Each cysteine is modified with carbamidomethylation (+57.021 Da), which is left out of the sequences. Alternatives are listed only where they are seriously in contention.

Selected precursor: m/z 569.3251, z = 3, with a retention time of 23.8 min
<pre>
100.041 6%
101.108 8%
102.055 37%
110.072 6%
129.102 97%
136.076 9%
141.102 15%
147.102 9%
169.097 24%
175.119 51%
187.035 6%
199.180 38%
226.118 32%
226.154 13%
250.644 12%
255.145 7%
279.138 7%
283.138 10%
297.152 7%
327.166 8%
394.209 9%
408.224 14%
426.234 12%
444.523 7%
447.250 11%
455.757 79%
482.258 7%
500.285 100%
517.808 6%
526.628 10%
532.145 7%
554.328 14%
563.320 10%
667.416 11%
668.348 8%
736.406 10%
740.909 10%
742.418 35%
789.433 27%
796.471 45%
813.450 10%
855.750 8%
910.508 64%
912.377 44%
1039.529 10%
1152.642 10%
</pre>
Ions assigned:
mz,ion
101.11,a1
102.06,immonium E
169.10,b4-NH3²⁺
175.12,y1
226.12,internal PAG
226.15,b2
250.64,y4²⁺
283.14,internal PAN
327.17,internal PAGT
426.23,internal PAGTV
447.25,b9²⁺
455.76,y8²⁺
500.29,y4
526.63,y15³⁺
554.33,b6
563.32,parent-H2O³⁺
667.42,b7
740.91,y14²⁺
742.42,y6
789.43,y15²⁺
813.45,y7
910.51,y8
1152.64,y10
Putative peptide: KPAGTVLEPANKPLDR
How sure: 99%
Mods: none
Precursor mass error: +0.7 ppm
Matched intensity: 61%
Bonds covered: 9 of 15
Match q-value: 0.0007
Stretches of unproven order: A3-V6, N11-K12, P13-D15

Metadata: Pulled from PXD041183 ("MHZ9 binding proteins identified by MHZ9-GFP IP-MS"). The origin of the sample is Oryza sativa. The sample: material: etiolated seedlings; treatment: ethylene; dose: 10 μL/L; time: 8 h ethylene, 2-day-old seedlings; extract: GFP-Trap immunoprecipitation. Digest: trypsin. The instrument in this experiment was Q Exactive.